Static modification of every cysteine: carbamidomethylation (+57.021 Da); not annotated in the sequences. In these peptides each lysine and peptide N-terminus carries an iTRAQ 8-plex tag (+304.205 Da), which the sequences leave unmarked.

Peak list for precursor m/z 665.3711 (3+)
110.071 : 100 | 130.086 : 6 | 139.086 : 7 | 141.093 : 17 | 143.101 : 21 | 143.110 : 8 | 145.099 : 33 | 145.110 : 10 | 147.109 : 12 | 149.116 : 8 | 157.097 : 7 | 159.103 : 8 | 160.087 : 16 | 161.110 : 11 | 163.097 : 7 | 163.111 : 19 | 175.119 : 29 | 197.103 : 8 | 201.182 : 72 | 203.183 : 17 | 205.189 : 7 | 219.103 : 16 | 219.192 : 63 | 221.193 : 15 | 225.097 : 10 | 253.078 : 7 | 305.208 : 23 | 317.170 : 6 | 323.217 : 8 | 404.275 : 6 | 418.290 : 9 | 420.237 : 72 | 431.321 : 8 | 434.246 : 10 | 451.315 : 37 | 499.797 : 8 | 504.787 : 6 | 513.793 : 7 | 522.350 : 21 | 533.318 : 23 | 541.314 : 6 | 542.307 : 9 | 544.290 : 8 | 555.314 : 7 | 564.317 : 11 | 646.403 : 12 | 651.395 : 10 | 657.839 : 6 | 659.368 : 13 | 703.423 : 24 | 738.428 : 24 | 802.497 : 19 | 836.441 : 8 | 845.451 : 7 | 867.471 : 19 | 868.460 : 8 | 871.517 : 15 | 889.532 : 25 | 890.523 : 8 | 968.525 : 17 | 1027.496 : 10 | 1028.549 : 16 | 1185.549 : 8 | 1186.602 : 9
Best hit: N[Deamidated]LIGVSHTESEAK
ID confidence: very high
Modified residues: deamidation on N1; Chemical formula: C72[13C]14H144N22[15N]2O29; Theoretical neutral mass: 1993.0941 Da; Mass error: -1.3 ppm; Matched intensity: 49%; Cleavages seen: 12 of 12; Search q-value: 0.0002; Organism: Penaeus vannamei; Order taken from the database: none
Explained peaks: 110.071 is imm(H) | 157.097 is int. GV | 197.103 is int. SH-CO | 225.097 is int. SH | 305.208 is tag ion | 420.237 is b1 | 434.246 is y5^2+ | 451.315 is y1 | 504.787 is b7-H2O^2+ | 513.793 is b7^2+ | 522.350 is y2 | 533.318 is b2 | 544.290 is y7-H2O^2+ | 555.314 is b8-H2O^2+ | 564.317 is b8^2+ | 646.403 is b3 | 651.395 is y3 | 659.368 is prec-H2O^3+ | 703.423 is b4 | 738.428 is y4 | 802.497 is b5 | 867.471 is y5 | 871.517 is b6-H2O | 889.532 is b6 | 968.525 is y6

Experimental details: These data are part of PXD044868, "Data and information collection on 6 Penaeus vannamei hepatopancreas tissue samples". The biological material was derived from Penaeus vannamei. Protease: trypsin. The instrument was Q Exactive HF.